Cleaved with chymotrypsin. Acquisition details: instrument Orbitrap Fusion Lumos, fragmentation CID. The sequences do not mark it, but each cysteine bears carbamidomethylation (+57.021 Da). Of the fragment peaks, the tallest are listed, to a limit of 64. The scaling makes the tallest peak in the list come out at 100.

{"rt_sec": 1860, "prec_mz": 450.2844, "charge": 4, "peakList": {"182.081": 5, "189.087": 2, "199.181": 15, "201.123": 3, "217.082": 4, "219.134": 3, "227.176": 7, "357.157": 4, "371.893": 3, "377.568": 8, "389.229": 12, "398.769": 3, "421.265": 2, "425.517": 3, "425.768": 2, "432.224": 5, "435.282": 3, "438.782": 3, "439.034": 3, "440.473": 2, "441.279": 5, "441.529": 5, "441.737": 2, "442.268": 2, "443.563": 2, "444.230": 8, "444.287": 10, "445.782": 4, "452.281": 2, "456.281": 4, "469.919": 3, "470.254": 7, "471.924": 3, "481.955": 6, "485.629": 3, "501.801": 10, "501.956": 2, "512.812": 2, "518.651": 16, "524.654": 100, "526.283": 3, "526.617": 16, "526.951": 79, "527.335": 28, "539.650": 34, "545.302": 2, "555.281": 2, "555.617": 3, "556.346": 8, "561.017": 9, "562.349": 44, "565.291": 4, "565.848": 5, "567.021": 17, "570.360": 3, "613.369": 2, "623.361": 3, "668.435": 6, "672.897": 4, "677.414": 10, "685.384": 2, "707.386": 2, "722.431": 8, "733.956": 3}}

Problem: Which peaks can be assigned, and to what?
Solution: y14 3+ (524.654); y15 3+ (562.349); b14 3+ (527.335); a2 (199.181); y8 2+ (444.287); y9 2+ (501.801); b15 3+ (561.017); y10 3+ (377.568); y13 2+ (722.431); b2 (227.176); b6 (668.435); y13 3+ (481.955); y10 2+ (565.848); precursor-H2O 4+ (445.782); y12 2+ (672.897); b8 2+ (456.281); y2-H2O (201.123); y2 (219.134); y11 2+ (623.361); y8-H2O 2+ (435.282); b7 2+ (398.769); int(KVVD) (442.268)

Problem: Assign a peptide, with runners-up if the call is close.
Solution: IIKVVDKDGIRTIKTV, 99%

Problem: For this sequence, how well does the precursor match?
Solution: The m/z calculates to 450.2845, so the error is -0.2 ppm.